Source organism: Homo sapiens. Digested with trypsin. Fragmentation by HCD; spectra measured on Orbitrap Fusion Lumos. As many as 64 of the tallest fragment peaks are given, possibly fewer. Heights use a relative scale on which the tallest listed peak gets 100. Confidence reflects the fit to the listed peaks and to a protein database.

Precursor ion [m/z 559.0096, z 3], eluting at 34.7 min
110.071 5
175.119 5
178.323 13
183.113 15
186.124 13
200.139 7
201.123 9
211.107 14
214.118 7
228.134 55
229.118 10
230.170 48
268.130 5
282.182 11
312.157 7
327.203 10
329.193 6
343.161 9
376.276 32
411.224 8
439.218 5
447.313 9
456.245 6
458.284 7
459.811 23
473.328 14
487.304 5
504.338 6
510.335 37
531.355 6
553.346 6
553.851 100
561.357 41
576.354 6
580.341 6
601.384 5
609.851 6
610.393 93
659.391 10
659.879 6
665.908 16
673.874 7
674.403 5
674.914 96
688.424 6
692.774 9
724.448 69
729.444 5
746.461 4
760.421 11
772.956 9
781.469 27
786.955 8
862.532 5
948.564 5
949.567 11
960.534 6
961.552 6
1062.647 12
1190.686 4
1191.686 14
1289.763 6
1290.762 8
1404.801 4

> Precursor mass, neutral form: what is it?
With 1.00728 as the proton mass, (m/z − 1.00728) × 3 = 1674.007 Da.

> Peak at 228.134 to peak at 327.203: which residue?
The gap amounts to 99.069; the matching residue is valine (V) at residue mass 99.068.

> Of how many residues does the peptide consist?
Its length is 11 residues.

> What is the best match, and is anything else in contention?
- INVELSTK(+229.16)GQK(+229.16) - almost certain

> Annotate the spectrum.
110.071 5 ?
175.119 5 ?
178.323 13 ?
183.113 15 int LS-18
186.124 13 int NV-28
200.139 7 a2
201.123 9 int LS
211.107 14 b2-17
214.118 7 int NV
228.134 55 b2
229.118 10 int VE
230.170 48 intact tag
268.130 5 ?
282.182 11 ?
312.157 7 ?
327.203 10 b3
329.193 6 ?
343.161 9 int NVE
376.276 32 y1
411.224 8 ?
439.218 5 b4-17
447.313 9 ?
456.245 6 b4
458.284 7 ?
459.811 23 y4^2
473.328 14 ?
487.304 5 y2-17
504.338 6 y2
510.335 37 y5^2
531.355 6 ?
553.346 6 ?
553.851 100 y6^2
561.357 41 y3
576.354 6 ?
580.341 6 ?
601.384 5 y7-18^2
609.851 6 ?
610.393 93 y7^2
659.391 10 ?
659.879 6 ?
665.908 16 y8-18^2
673.874 7 ?
674.403 5 ?
674.914 96 y8^2
688.424 6 ?
692.774 9 ?
724.448 69 y9^2
729.444 5 ?
746.461 4 ?
760.421 11 ?
772.956 9 y10-17^2
781.469 27 y10^2
786.955 8 ?
862.532 5 ?
948.564 5 ?
949.567 11 ?
960.534 6 ?
961.552 6 ?
1062.647 12 ?
1190.686 4 ?
1191.686 14 ?
1289.763 6 ?
1290.762 8 ?
1404.801 4 ?

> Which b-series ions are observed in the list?
b2, b3 and b4.

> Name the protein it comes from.
RNA-binding protein 14 (RBM14, Q96PK6), residues 142 to 152.